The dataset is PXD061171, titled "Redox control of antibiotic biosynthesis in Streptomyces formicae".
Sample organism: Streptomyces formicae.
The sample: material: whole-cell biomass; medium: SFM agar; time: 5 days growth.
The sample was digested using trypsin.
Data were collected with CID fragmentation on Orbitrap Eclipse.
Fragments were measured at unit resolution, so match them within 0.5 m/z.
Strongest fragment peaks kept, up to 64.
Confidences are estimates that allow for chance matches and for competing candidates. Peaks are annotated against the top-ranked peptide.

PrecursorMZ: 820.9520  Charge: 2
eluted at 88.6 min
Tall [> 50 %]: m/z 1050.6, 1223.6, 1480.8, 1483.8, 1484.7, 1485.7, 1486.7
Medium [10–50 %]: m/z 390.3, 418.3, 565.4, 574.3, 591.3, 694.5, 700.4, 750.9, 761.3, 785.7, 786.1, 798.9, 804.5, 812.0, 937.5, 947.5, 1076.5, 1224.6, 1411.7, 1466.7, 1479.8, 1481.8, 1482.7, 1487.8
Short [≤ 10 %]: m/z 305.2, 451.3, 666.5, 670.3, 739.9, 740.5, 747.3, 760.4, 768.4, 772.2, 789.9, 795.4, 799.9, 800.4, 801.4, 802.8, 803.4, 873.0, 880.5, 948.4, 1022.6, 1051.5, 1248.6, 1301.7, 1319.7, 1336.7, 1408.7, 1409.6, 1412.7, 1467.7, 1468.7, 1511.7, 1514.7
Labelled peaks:
ion	m/z
y2-17	305.2
a1	390.3
b1	418.3
b2	565.4
y5-17	574.3
y5	591.3
a3	666.5
b3	694.5
y7	761.3
a4	795.4
y8-18	800.4
y8-17	801.4
parent-18^2	812.0
b5	880.5
b6	937.5
y9	947.5
y9 isotope	948.4
a7	1022.6
b7	1050.6
b7 isotope	1051.5
y10	1076.5
y11	1223.6
y11 isotope	1224.6
b9	1248.6
b10-18	1301.7
b10	1319.7
b11	1466.7
b11 isotope	1467.7
ID: [TMTpro]-LFEEGGLPTAFR, probability 99%
Modifications: a TMTpro tag on the N-terminus | Molecular formula: C70[13C]7H118N16[15N]2O21 | Precursor error: -0.0 ppm | Bond coverage: 9 of 11 | Order not fixed by the main ion series: E4-G5, P8-T9